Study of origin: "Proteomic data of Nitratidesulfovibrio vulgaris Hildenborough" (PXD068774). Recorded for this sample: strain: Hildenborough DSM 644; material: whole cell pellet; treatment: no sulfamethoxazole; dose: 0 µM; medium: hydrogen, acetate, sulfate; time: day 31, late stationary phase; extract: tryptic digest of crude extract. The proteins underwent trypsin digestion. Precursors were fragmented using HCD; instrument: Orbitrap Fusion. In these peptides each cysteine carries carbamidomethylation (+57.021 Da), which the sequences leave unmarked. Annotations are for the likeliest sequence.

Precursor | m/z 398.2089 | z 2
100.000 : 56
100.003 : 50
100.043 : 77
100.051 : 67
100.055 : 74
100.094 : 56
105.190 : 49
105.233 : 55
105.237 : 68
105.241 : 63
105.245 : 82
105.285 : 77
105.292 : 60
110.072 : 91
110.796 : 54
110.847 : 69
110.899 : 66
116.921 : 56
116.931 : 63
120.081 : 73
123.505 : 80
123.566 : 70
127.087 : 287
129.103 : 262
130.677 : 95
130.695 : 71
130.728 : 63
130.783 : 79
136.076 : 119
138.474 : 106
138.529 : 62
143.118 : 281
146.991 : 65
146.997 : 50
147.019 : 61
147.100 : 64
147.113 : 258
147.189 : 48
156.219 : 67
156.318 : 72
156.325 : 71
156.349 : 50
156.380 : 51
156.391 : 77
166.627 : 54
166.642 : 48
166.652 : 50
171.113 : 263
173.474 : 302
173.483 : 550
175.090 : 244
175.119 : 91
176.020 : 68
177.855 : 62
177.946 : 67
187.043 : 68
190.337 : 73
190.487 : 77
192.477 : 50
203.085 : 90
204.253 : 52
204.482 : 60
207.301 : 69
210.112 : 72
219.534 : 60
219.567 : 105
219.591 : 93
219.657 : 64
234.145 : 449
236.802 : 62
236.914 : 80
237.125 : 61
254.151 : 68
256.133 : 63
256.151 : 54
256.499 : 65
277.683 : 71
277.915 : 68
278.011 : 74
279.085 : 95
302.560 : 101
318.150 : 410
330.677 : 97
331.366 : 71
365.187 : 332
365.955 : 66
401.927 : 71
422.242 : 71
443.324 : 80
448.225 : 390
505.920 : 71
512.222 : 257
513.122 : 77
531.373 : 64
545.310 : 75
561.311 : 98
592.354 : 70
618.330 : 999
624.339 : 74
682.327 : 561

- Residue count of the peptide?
  The peptide is 7 residues long.

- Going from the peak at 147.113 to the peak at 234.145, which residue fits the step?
  A gap of 87.032 fits serine (S), residue mass 87.032.

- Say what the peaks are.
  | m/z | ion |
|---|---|
| 129.103 | y1-H2O |
| 143.118 | a2 |
| 147.113 | y1 |
| 171.113 | b2 |
| 234.145 | y2 |
| 318.150 | int. GIM(+15.99) |
| 365.187 | y3 |
| 448.225 | y4-CH4SO |
| 512.222 | y4 |
| 561.311 | y5-CH4SO |
| 618.330 | y6-CH4SO |
| 682.327 | y6 |

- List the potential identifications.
  LGIM(+15.99)MSK
Assignment confidence: 95%